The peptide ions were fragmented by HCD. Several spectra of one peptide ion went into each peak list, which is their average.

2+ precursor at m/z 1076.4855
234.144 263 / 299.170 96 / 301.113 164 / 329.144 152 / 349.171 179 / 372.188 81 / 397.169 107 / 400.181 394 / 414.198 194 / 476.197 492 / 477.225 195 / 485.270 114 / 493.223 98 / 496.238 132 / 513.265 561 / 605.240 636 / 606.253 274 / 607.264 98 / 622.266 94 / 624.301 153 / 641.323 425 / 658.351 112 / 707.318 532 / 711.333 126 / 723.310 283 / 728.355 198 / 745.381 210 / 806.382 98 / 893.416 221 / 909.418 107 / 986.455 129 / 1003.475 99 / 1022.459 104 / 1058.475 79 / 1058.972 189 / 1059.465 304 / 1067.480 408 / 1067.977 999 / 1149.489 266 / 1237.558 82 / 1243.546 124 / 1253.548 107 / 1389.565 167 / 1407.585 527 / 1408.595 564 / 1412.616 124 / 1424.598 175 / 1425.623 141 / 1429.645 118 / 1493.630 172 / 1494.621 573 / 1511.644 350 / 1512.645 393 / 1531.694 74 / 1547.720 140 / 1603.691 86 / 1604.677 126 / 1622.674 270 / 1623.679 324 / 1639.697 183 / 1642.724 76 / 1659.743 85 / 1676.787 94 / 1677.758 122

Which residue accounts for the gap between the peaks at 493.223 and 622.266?
Observed difference: 129.043. Matching residue: glutamate (E). Residue mass: 129.043.

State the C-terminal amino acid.
That is lysine (K).

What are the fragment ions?
493.223: y4
622.266: y5
723.310: y6
909.418: y8
1253.548: y11
1424.598: y13
1511.644: y14
1639.697: y15
329.144: b3
400.181: b4
513.265: b5
641.323: b6
728.355: b7
986.455: b10
1243.546: b12
1429.645: b14
1659.743: b16
476.197: y4-17
605.240: y5-17
1149.489: y10-17
1407.585: y13-17
1493.630: y14-18
1494.621: y14-17
1622.674: y15-17
496.238: b5-17
624.301: b6-17
711.333: b7-17
1412.616: b14-17
1642.724: b16-17
372.188: a4
485.270: a5
1067.480: parent-18(2+)
1067.977: parent-17(2+)
299.170: internal-NAL
301.113: internal-DNA
414.198: internal-DNAL
606.253: y5-17+i
607.264: y5-17+2i
1408.595: y13-17+i
1425.623: y13+i
1512.645: y14+i
1623.679: y15-17+i

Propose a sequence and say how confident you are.
VDNALQSGNSQESVTEQDSK[Oxidation]
Match probability: 99%

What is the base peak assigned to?
What appears at m/z 1067.977 is parent-17(2+), namely the whole peptide after loss of ammonia.

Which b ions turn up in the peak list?
b3, b4, b5, b6, b7, b10, b12, b14 and b16.

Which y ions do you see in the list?
y4, y5, y6, y8, y11, y13, y14 and y15.